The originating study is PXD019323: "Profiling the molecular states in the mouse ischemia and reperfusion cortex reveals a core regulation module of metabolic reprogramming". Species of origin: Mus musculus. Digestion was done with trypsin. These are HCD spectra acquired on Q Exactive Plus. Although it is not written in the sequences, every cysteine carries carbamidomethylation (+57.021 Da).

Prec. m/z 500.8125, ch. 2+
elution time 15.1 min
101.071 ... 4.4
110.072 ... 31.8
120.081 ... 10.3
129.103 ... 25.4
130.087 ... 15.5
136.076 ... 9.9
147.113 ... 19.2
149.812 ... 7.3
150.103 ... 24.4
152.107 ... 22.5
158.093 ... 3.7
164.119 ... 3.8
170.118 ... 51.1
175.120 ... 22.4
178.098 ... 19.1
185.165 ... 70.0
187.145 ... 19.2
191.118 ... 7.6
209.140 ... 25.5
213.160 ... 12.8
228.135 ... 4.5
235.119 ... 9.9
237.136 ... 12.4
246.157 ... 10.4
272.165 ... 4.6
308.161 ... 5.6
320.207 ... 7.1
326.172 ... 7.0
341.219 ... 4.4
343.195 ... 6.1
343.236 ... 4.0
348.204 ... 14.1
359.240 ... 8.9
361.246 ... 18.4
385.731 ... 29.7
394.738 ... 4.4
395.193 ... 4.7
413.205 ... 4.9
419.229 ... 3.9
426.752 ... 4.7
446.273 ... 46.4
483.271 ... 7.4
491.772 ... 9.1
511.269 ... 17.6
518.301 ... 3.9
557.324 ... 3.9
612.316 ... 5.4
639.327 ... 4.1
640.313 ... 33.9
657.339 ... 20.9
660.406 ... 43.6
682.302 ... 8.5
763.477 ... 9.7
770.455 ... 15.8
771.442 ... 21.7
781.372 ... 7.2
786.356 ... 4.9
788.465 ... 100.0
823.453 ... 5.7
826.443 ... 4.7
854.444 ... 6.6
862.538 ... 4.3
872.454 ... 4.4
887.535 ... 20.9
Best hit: LVQK(hib)SLAR (90%)
Modified residues: hydroxyisobutyrylation on K4 | Theoretical neutral mass: 999.6077 Da | Error: +2.8 ppm | Matched intensity: 43% | Bond coverage: 7 of 7 | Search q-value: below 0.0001 | Species: Mus musculus | Stretches of unproven order: none
Peaks accounted for: 788.465 -> y6, 185.165 -> a2, 446.273 -> y4, 660.406 -> y5, 385.731 -> y6-H2O++, 175.120 -> y1, 771.442 -> y6-NH3, 887.535 -> y7, 770.455 -> y6-H2O, 213.160 -> b2, 246.157 -> y2, 359.240 -> y3, 228.135 -> internal VQ, 394.738 -> y6++, 101.071 -> immonium Q, 341.219 -> b3, 158.093 -> y1-NH3